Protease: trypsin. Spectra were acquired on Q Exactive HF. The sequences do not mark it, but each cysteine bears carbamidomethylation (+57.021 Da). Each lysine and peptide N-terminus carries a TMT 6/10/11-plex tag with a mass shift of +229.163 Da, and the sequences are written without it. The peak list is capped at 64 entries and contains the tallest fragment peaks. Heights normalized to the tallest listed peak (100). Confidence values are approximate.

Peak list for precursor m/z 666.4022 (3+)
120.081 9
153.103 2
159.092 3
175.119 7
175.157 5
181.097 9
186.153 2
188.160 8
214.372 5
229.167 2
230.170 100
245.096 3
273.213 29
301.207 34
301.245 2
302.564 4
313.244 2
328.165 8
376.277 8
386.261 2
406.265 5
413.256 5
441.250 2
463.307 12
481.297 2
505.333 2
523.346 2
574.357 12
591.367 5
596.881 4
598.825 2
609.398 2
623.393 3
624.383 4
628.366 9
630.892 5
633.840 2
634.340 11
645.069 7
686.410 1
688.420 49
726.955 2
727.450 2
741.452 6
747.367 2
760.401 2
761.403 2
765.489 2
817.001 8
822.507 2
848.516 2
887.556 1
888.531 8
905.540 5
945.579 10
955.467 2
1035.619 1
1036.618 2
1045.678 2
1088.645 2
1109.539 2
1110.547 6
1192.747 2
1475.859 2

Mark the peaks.
imm. F	120.08
whole tag	230.17
a1	273.21
b1	301.21
y1	376.28
y2	463.31
b3-CH4SO	481.30
y5++	523.35
y3	591.37
y6++	596.88
b4-CH4SO	628.37
precursor-CH4SO+++	645.07
y4	688.42
y8++	726.96
y8++ isotope	727.45
b5-CH4SO	741.45
internal FIFK	765.49
y5	1045.68
y6	1192.75

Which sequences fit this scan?
#1 APM[+15.9949]FIFKPQSK (secure)

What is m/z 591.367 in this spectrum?
m/z 591.367 is assigned as y3, that is, the last 3 residues (QSK), charge 1+.

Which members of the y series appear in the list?
y1, y2, y3, y4, y5, y6 and y8.